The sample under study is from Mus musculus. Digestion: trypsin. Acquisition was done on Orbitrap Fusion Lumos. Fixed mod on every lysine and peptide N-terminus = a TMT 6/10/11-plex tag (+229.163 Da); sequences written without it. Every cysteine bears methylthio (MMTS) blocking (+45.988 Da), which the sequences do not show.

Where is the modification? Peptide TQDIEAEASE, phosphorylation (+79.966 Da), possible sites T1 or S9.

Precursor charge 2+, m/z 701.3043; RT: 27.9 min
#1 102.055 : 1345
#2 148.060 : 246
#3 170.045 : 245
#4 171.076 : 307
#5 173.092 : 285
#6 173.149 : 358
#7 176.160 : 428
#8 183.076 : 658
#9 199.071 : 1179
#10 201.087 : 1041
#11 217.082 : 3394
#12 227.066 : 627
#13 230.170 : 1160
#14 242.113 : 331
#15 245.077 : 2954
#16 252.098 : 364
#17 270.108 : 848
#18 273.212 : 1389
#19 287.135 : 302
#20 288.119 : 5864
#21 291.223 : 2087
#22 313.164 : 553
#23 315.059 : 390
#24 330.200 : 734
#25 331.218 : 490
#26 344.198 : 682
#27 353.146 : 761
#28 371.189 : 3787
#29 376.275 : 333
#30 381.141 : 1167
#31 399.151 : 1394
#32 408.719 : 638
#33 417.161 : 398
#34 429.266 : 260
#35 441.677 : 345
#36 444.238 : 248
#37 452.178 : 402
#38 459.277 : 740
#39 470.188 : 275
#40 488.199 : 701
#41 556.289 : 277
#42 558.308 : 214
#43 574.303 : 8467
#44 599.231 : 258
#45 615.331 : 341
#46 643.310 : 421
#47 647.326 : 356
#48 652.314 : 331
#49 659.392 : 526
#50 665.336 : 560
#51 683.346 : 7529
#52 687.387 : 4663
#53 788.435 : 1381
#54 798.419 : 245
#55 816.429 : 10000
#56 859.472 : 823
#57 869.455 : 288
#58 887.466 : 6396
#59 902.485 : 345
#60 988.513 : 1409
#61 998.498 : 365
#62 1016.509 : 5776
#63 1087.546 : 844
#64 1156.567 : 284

Position of the modification: S9. Written out: TQDIEAEAS[Phospho]E. S9, not T1, is consistent with b3 at 574.303, b5 at 816.429 and b6 at 887.466.

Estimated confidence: firm
Identified fragments: 148.060: y1 | 315.059: y2 | 331.218: b1 | 459.277: b2 | 574.303: b3 | 687.387: b4 | 816.429: b5 | 887.466: b6 | 1016.509: b7 | 1087.546: b8 | 217.082: y2-H3PO4 | 288.119: y3-H3PO4 | 417.161: y4-H3PO4 | 488.199: y5-H3PO4 | 556.289: b3-H2O | 798.419: b5-H2O | 869.455: b6-H2O | 998.498: b7-H2O | 1156.567: b9-H3PO4 | 659.392: a4 | 788.435: a5 | 859.472: a6 | 988.513: a7 | 652.314: precursor-H3PO4²⁺ | 173.092: internal EA-CO | 183.076: internal EA-H2O | 201.087: internal EA | 102.055: imm. E | 230.170: tag ion